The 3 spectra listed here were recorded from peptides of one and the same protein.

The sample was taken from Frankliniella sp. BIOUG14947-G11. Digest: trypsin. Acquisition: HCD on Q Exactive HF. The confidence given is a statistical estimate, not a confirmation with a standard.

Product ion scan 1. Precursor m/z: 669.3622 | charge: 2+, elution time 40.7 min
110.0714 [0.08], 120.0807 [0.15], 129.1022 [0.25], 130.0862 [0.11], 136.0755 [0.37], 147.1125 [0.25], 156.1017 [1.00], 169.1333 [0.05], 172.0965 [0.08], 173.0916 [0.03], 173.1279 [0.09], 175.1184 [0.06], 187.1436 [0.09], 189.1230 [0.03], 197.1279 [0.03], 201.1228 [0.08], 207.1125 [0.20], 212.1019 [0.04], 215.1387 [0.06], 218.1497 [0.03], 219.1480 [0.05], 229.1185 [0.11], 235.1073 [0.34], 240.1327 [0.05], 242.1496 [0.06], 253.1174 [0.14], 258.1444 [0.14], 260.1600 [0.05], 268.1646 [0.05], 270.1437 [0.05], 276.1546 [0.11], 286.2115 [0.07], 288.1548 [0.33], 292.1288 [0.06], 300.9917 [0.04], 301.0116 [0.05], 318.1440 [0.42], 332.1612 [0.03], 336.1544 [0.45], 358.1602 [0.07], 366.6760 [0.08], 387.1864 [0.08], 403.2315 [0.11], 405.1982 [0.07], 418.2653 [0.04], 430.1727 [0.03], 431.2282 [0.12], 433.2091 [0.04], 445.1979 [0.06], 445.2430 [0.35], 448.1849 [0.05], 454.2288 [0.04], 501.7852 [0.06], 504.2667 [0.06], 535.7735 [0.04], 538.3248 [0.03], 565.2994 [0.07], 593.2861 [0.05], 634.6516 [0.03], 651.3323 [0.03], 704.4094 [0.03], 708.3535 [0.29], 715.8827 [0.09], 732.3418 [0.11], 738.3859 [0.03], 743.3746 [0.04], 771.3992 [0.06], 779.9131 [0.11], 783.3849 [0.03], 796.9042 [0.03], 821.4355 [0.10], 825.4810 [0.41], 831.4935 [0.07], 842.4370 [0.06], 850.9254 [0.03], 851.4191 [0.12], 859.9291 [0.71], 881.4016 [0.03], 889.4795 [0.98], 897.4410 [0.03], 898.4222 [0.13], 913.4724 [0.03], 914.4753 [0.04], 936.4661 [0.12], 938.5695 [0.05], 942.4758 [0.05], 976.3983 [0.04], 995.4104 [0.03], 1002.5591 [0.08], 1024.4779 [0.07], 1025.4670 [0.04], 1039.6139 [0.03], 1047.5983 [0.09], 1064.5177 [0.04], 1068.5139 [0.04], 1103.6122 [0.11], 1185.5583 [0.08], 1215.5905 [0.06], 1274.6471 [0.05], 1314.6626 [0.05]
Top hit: YATLPNIM(ox)K(lac)AK
Reliability: probable, 90%
Other possibilities: none found
Fragment matches:
129.10 → y1-H2O
130.09 → y1-NH3
136.08 → imm(Y)
147.11 → y1
201.12 → y2-NH3
207.11 → a2
218.15 → y2
235.11 → b2
318.14 → b3-H2O
336.15 → b3
418.27 → y3
431.23 → b4-H2O
445.24 → y7²⁺
501.79 → y8²⁺
565.30 → y4
743.37 → PNIM(ox)K(lac)A internal
825.48 → y7-CH4SO
889.48 → y7
938.57 → y8-CH4SO
1002.56 → y8
1039.61 → y9-CH4SO
1103.61 → y9

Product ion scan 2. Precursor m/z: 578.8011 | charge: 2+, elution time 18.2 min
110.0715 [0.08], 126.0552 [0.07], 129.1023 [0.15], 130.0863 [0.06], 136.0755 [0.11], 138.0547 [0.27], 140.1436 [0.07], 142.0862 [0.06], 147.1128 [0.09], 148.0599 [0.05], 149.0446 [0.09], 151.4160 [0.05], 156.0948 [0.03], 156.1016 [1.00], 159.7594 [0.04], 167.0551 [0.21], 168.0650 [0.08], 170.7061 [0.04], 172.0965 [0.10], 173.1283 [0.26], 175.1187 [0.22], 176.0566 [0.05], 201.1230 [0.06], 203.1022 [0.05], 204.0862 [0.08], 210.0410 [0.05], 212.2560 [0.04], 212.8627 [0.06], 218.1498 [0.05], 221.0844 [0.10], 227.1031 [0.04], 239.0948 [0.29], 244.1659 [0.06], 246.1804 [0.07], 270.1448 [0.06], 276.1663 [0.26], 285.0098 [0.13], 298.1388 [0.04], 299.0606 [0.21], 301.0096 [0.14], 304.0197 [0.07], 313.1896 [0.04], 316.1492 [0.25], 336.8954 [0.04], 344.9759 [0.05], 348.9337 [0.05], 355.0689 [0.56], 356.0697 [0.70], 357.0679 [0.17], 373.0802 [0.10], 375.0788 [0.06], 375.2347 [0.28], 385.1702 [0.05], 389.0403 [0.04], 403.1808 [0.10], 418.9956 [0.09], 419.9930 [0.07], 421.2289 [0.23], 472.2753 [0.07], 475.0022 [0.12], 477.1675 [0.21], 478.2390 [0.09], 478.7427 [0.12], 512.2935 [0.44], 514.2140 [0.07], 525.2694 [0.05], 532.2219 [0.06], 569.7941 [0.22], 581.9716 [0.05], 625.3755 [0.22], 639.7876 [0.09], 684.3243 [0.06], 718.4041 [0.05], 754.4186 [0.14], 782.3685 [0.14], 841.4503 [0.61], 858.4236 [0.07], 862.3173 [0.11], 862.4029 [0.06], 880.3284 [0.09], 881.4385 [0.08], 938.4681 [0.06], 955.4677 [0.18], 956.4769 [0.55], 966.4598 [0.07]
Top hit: K(lac)DSELHVTR
Reliability: probable, 90%
Other possibilities: none found
Fragment matches:
110.07 → imm(H)
173.13 → a1
175.12 → y1
276.17 → y2
298.14 → b2-H2O
313.19 → y5²⁺
316.15 → b2
375.23 → y3
385.17 → b3-H2O
403.18 → b3
421.23 → y7²⁺
478.74 → y8²⁺
512.29 → y4
514.21 → b4-H2O
532.22 → b4
569.79 → prec-H2O²⁺
625.38 → y5
754.42 → y6
782.37 → b6
841.45 → y7
881.44 → b7
938.47 → y8-H2O
956.48 → y8

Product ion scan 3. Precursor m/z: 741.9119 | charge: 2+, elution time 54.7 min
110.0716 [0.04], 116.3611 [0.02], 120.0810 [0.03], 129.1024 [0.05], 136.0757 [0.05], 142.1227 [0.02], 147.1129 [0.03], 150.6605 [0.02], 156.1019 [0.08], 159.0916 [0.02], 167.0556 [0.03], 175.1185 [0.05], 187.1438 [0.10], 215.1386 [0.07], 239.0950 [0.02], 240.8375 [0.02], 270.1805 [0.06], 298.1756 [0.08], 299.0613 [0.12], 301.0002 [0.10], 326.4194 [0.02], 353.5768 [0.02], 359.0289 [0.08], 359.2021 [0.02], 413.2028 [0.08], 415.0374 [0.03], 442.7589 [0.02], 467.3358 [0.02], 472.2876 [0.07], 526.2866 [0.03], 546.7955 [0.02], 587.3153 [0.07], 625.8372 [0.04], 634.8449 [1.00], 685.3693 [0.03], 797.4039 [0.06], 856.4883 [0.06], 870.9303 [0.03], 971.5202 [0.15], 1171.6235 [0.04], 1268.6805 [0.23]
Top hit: ITPK(lac)DLGVDISPR
Reliability: probable, 90%
Other possibilities: none found
Fragment matches:
175.12 → y1
187.14 → a2
215.14 → b2
270.18 → LGV internal
298.18 → PK(lac) internal
359.20 → y3
413.20 → PK(lac)D internal
472.29 → y4
526.29 → PK(lac)DL internal
587.32 → y5
625.84 → y11-H2O²⁺
634.84 → y11²⁺
685.37 → y12²⁺
856.49 → y8
971.52 → y9
1171.62 → y10
1268.68 → y11

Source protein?
Electron transfer flavoprotein subunit beta (LOC113210262, A0A6J1SST6, Frankliniella occidentalis).

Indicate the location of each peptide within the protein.
KDSELHVTR (154-162), YATLPNIMKAK (190-200), ITPKDLGVDISPR (207-219).

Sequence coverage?
33 of 253 residues; coverage 13%.